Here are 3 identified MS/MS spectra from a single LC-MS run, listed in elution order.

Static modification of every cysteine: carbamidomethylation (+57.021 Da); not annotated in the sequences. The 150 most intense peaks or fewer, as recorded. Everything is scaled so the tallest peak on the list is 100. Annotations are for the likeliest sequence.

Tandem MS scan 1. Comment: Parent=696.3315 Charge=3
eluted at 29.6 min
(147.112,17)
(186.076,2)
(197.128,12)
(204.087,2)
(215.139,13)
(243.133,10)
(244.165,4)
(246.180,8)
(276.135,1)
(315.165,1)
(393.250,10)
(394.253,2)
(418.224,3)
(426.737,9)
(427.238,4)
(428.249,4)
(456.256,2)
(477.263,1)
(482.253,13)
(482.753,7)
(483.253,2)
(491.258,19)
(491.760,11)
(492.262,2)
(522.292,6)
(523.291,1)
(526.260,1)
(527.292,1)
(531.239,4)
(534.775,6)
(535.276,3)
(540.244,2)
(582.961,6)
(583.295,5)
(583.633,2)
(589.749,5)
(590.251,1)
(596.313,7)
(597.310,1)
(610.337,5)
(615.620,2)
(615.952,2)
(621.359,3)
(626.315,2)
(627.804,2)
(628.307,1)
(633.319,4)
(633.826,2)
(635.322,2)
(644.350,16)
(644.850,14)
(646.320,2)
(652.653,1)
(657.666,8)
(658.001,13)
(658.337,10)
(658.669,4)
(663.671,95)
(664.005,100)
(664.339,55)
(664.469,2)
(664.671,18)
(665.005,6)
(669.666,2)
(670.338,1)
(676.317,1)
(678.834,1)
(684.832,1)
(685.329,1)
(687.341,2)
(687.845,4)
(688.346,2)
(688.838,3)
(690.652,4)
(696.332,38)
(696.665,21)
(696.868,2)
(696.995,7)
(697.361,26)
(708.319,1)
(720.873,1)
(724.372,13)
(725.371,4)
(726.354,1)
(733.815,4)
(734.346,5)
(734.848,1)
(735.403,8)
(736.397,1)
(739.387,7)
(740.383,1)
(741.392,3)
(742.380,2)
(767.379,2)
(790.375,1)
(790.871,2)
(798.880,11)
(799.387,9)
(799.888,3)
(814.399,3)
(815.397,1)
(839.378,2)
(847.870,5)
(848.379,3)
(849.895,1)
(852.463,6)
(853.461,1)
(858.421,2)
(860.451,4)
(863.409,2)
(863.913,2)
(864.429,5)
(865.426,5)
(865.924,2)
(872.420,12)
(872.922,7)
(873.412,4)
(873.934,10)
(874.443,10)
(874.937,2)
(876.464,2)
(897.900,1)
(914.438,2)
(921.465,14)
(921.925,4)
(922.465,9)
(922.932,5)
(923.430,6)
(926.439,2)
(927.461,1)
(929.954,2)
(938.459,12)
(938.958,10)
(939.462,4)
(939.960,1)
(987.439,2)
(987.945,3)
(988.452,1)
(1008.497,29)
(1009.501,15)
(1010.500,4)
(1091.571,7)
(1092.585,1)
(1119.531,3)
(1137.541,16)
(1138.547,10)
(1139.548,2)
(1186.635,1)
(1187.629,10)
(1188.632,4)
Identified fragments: y1 +K = 147.112, y2 +V = 246.180, y3 +F = 393.250, y3²⁺ = 197.128, y4 +E = 522.292, y5 +V = 621.359, y6 +N = 735.403, y8 +GE = 921.465, y9 +S = 1008.497, y10 +E = 1137.541, y11²⁺ +K = 633.319, y16²⁺ = 922.932, y16³⁺ = 615.620, b2 +IE = 243.133, b4 +GR = 456.256, b5 +A = 527.292, b9²⁺ = 540.244, b13²⁺ = 733.815, b15²⁺ +VE = 847.870, y10-H2O = 1119.531, y12-NH3²⁺ = 688.838, y14-H3PO4²⁺ = 767.379, y16-H3PO4²⁺ = 873.934, y17-H3PO4²⁺ = 938.459, b6-H3PO4 = 596.313, b7-H3PO4 = 724.372, b8-H3PO4 = 852.463, b8-H3PO4²⁺ = 426.737, b9-H3PO4²⁺ = 491.258, b9-H2O²⁺ = 531.239, b10-H3PO4²⁺ = 534.775, b12-H3PO4²⁺ = 627.804, b13-H3PO4²⁺ = 684.832, b15-H3PO4²⁺ = 798.880, b16-H3PO4²⁺ = 872.420, a2 = 215.139, p-H3PO4³⁺ = 663.671, p-NH3³⁺ = 690.652, p³⁺ = 696.332, y3 isotope = 394.253, b8-H3PO4²⁺ isotope = 427.238, b9-H3PO4²⁺ isotope = 491.760, b9-H3PO4²⁺ 2nd isotope = 492.262, y4 isotope = 523.291, b10-H3PO4²⁺ isotope = 535.276, y16³⁺ isotope = 615.952, b12-H3PO4²⁺ isotope = 628.307, y11²⁺ isotope = 633.826, p-H3PO4³⁺ isotope = 664.005, p-H3PO4³⁺ 2nd isotope = 664.339, p-H3PO4³⁺ 3rd isotope = 664.671, b13-H3PO4²⁺ isotope = 685.329, p³⁺ isotope = 696.665, p³⁺ 2nd isotope = 696.995, b7-H3PO4 isotope = 725.371, b15-H3PO4²⁺ isotope = 799.387, b15-H3PO4²⁺ 2nd isotope = 799.888, b15²⁺ isotope = 848.379, b8-H3PO4 isotope = 853.461, b16-H3PO4²⁺ isotope = 872.922, y16-H3PO4²⁺ isotope = 874.443, y16-H3PO4²⁺ 2nd isotope = 874.937, y8 isotope = 922.465, y16²⁺ isotope = 923.430, y17-H3PO4²⁺ isotope = 938.958, y17-H3PO4²⁺ 2nd isotope = 939.462, y17-H3PO4²⁺ 3rd isotope = 939.960, y9 isotope = 1009.501, y9 2nd isotope = 1010.500, y10 isotope = 1138.547, y10 2nd isotope = 1139.548
Best hit: IEGRAS[Phospho]QKESGENVEFVK, probability 98%
PTMs: phosphorylation on S6; Chemical formula: C85H140N25O34P; Error: -0.3 ppm; Stretches of unproven order: I1-E2, G3-R4, S6-Q7, G11-E12

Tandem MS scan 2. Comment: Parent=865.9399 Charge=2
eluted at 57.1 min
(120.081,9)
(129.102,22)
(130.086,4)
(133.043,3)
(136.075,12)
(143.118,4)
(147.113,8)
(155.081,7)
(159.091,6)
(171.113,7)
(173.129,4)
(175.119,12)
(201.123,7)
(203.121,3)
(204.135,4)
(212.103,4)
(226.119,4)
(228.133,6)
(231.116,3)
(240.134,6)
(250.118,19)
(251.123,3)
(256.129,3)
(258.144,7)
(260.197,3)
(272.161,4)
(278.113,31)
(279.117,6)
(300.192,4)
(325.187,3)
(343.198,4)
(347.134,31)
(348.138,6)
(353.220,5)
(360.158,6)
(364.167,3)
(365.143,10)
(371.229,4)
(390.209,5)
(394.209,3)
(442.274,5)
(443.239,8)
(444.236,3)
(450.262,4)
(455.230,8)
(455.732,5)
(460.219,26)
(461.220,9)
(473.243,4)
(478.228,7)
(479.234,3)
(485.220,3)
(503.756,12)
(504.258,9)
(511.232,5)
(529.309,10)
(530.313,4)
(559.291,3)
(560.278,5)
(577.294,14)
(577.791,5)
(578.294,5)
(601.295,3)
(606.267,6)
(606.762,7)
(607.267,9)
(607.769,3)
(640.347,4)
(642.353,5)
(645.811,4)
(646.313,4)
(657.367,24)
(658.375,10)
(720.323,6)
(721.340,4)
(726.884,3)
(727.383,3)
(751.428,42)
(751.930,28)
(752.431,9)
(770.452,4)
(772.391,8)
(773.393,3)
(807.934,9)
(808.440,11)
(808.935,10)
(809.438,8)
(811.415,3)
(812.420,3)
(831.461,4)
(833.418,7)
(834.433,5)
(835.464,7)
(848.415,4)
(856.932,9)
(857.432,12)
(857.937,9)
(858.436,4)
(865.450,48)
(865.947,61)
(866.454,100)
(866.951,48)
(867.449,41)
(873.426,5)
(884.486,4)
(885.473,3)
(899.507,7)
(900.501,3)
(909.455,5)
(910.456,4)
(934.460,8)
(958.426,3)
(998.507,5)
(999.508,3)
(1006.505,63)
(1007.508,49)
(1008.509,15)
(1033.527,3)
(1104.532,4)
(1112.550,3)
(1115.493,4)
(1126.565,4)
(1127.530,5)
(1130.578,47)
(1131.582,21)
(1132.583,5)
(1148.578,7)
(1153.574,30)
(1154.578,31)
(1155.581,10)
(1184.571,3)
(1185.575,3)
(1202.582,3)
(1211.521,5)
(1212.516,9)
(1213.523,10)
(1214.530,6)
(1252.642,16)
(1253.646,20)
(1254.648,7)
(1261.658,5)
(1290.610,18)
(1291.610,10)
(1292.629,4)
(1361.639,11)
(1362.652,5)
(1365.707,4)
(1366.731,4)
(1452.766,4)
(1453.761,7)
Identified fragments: y1 +R = 175.119, y5 = 529.309, y6 +Q = 657.367, y7 +D = 772.391, y8 +H = 909.455, y8²⁺ = 455.230, y9 +P = 1006.505, y9²⁺ = 503.756, y10 +F = 1153.574, y11 +V = 1252.642, y13 +SI = 1452.766, y13²⁺ = 726.884, b2 +NY = 278.113, b3 +S = 365.143, b4 +I = 478.228, b5 +V = 577.294, y6-NH3 = 640.347, b3-H2O = 347.134, b4-H2O = 460.219, b5-H2O = 559.291, a2 = 250.118, int. SI-CO = 173.129, int. SI = 201.123, int. QP = 226.119, int. LSG-H2O = 240.134, int. LSG = 258.144, int. SIV = 300.192, F immonium = 120.081, Y immonium = 136.075, a2 isotope = 251.123, b2 isotope = 279.117, b3-H2O isotope = 348.138, y8²⁺ isotope = 455.732, b4-H2O isotope = 461.220, b4 isotope = 479.234, y9²⁺ isotope = 504.258, y5 isotope = 530.313, b5 isotope = 578.294, y6 isotope = 658.375, y13²⁺ isotope = 727.383, y7 isotope = 773.393, y8 isotope = 910.456, y9 isotope = 1007.508, y9 2nd isotope = 1008.509, y10 isotope = 1154.578, y10 2nd isotope = 1155.581, y11 isotope = 1253.646, y11 2nd isotope = 1254.648, y13 isotope = 1453.761
Best hit: NYSIVFPHDQPLSGR as its M+1 isotope, probability 99%
PTMs: none; Chemical formula: C78H116N22O23; Taxon: Nasonia vitripennis; Stretches of unproven order: N1-Y2, P11-G14

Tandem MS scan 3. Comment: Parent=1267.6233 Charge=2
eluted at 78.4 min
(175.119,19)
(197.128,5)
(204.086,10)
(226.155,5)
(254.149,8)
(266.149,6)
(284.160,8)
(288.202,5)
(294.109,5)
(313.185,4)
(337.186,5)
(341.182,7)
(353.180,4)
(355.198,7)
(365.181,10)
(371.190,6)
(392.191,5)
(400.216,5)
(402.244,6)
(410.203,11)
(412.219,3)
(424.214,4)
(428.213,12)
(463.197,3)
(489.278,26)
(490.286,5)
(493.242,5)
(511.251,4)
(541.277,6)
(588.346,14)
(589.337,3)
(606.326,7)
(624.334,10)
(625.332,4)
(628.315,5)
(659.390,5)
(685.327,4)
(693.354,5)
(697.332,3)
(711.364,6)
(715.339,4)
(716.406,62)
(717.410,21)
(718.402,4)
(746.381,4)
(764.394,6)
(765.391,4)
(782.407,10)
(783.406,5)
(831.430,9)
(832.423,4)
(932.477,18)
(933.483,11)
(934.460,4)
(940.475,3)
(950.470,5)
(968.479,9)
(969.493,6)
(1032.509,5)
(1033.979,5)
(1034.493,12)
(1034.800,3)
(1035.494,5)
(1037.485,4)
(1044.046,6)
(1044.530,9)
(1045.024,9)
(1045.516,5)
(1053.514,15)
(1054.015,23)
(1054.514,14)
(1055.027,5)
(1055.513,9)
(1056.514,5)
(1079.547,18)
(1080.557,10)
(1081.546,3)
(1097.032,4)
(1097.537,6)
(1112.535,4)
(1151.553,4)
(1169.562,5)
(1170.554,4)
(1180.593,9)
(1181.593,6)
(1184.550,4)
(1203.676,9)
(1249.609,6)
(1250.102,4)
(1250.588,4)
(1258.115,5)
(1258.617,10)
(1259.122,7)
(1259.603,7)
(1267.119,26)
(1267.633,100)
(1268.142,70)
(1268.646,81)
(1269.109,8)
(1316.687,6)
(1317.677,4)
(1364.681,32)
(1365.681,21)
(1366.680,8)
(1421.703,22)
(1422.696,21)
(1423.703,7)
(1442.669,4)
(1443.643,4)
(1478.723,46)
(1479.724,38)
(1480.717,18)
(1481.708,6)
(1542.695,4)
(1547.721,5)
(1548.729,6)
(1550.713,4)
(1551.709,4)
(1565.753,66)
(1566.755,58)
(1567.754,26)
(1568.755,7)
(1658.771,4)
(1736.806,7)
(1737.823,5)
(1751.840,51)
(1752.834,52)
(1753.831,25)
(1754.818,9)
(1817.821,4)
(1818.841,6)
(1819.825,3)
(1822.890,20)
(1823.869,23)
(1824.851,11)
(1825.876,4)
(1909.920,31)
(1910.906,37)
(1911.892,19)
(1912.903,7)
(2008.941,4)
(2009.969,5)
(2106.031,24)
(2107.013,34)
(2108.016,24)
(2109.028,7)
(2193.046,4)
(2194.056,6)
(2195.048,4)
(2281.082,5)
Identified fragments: y1 +R = 175.119, y2 +I = 288.202, y3 +N = 402.244, y4 +S = 489.278, y5 +V = 588.346, y6 +A = 659.390, y7 +G = 716.406, y8 +D = 831.430, y9 +T = 932.477, y10 +F = 1079.547, y11 +T = 1180.593, y13 +PS = 1364.681, y14 +G = 1421.703, y15 +G = 1478.723, y16 +S = 1565.753, y17 +W = 1751.840, y18 +A = 1822.890, y19 +S = 1909.920, y21 +PV = 2106.031, y21²⁺ = 1053.514, y22 +S = 2193.046, y22²⁺ = 1097.032, b3 +GPV = 254.149, b4 +S = 341.182, b5 +S = 428.213, b7 +PV = 624.334, b8 +S = 711.364, b9 +A = 782.407, b10 +W = 968.479, b12 +SG = 1112.535, b13 +G = 1169.562, b19 = 1817.821, y12-H2O = 1249.609, y12-NH3 = 1250.588, y16-NH3 = 1548.729, b5-H2O = 410.203, b7-H2O = 606.326, b8-H2O = 693.354, b9-H2O = 764.394, b10-H2O = 950.470, b13-H2O = 1151.553, a3 = 226.155, a4 = 313.185, a5 = 400.216, p-H2O²⁺ = 1258.115, p-NH3²⁺ = 1258.617, p²⁺ = 1267.119, int. PV = 197.128, int. PVS-H2O = 266.149, int. PVS = 284.160, int. PVSA = 355.198, int. PVSS = 371.190, int. PVSAW = 541.277, b7 isotope = 625.332, y7 isotope = 717.410, b9-H2O isotope = 765.391, b9 isotope = 783.406, y9 isotope = 933.483, y21²⁺ isotope = 1054.015, y21²⁺ 2nd isotope = 1054.514, y10 isotope = 1080.557, y22²⁺ isotope = 1097.537, y11 isotope = 1181.593, p-NH3²⁺ isotope = 1259.122, y13 isotope = 1365.681, y13 2nd isotope = 1366.680, y14 isotope = 1422.696, y14 2nd isotope = 1423.703, y15 isotope = 1479.724, y15 2nd isotope = 1480.717, y15 3rd isotope = 1481.708, y16 isotope = 1566.755, y16 2nd isotope = 1567.754, y16 3rd isotope = 1568.755, y17 isotope = 1752.834, y17 2nd isotope = 1753.831, y22 isotope = 2194.056, y22 2nd isotope = 2195.048
Best hit: GPVSSPVSAWSGGPSTFTDGAVSNIR as its M+1 isotope, probability 99%
PTMs: none; Chemical formula: C110H169N31O38; Taxon: Nasonia vitripennis; Stretches of unproven order: G1-V3, P6-V7, P14-S15

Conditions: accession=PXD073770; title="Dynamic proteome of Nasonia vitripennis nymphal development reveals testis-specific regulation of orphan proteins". The biological material was derived from Nasonia vitripennis. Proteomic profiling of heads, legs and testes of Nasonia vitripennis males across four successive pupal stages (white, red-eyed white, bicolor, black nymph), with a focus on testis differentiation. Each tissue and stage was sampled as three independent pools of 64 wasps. Cleaved with trypsin. Mass spectrometer used: Q Exactive HF.